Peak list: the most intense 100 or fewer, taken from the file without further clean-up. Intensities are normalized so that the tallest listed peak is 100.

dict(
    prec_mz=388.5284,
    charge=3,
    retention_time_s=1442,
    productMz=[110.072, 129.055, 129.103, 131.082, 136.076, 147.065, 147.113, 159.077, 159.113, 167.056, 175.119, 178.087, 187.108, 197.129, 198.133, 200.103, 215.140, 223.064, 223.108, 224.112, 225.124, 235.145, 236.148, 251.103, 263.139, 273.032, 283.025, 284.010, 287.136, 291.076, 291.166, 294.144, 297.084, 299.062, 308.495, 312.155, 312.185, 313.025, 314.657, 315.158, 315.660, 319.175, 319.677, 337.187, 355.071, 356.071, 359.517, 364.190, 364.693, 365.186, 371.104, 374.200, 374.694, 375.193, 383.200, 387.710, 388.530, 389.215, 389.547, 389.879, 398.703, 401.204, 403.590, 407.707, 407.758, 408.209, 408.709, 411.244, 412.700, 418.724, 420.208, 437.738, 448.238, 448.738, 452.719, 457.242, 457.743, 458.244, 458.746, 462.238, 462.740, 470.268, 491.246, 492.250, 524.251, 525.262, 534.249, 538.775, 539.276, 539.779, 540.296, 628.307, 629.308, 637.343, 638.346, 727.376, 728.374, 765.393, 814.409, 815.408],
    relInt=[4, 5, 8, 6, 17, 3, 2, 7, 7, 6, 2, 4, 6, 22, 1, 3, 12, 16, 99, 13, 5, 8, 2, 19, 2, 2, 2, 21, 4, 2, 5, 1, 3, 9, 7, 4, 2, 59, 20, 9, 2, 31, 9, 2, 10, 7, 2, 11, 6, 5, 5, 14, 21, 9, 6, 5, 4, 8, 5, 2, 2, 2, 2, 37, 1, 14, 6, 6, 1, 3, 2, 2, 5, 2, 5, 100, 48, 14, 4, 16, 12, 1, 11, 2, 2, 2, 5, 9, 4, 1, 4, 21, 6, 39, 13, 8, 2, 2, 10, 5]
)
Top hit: SYVSVHAESGK
Estimated probability: 99%
Molecular formula: C50H78N14O18
Intensity explained: 54%
Backbone bonds with an ion: 9 of 10
Neutral mass: 1162.563 Da
Stretches of unproven order: S9-G10
Explained peaks: immonium H 110.072 | y1-H2O+ 129.103 | immonium Y 136.076 | y1+ 147.113 | y2-NH3+ 187.108 | a2+ 223.108 | a2+ isotope 224.112 | int YV-CO 235.145 | int YV-CO isotope 236.148 | b2+ 251.103 | int YV 263.139 | y3+ 291.166 | y6++ 314.657 | y6++ isotope 315.158 | y6++ 2nd isotope 315.660 | y10+++ 359.517 | y7++ 364.190 | y7++ isotope 364.693 | parent+++ 388.530 | y8-H2O++ 398.703 | y8++ 407.707 | y8++ isotope 408.209 | y8++ 2nd isotope 408.709 | y4+ 420.208 | y9-H2O++ 448.238 | y9-H2O++ isotope 448.738 | y9++ 457.242 | y9++ isotope 457.743 | y9++ 2nd isotope 458.244 | y9++ 3rd isotope 458.746 | y5+ 491.246 | y5+ isotope 492.250 | y10++ 538.775 | y10++ isotope 539.276 | y10++ 2nd isotope 539.779 | y6+ 628.307 | y6+ isotope 629.308 | y7+ 727.376 | y7+ isotope 728.374 | y8+ 814.409 | y8+ isotope 815.408

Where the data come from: The sample under study is from Homo sapiens. The method of fragmentation was HCD.